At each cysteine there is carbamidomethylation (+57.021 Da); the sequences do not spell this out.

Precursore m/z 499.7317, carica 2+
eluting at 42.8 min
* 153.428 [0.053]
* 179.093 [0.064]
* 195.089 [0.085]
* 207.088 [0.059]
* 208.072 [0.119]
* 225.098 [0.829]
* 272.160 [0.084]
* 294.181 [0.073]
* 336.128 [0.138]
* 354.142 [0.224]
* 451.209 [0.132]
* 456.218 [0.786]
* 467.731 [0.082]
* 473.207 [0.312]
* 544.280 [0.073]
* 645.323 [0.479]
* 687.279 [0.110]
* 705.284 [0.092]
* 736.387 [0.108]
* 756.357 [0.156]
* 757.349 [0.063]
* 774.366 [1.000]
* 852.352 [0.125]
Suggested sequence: SHETSYFK
Match probability: 0.99
Modified residues: none; Calculated mass: 997.4505 Da; Precursor error: -1.7 ppm; Matched intensity: 79%; Bond coverage: 6 of 7; Protein match: Serine-repeat antigen protein 6 (SERA6, Q9TY96); Peptide ends: one end was not made by the enzyme; Order not fixed by the main ion series: S5-Y6
Marked peaks: b2-H2O (207.088), b2 (225.098), y2 (294.181), b3-H2O (336.128), b3 (354.142), y7²⁺ (456.218), y4 (544.280), y5 (645.323), b6-H2O (687.279), b6 (705.284), y6-H2O (756.357), y6 (774.366), b7 (852.352)

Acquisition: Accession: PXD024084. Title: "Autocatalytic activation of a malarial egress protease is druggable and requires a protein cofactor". Species of origin: Plasmodium falciparum 3D7. The sample: material: schizonts (in human erythrocytes); extract: anti-HA immunoprecipitate, SDS-PAGE gel band; fraction: gel band A. Digestion was done with trypsin. Spectra were acquired by CID fragmentation; the instrument was Orbitrap Fusion Lumos.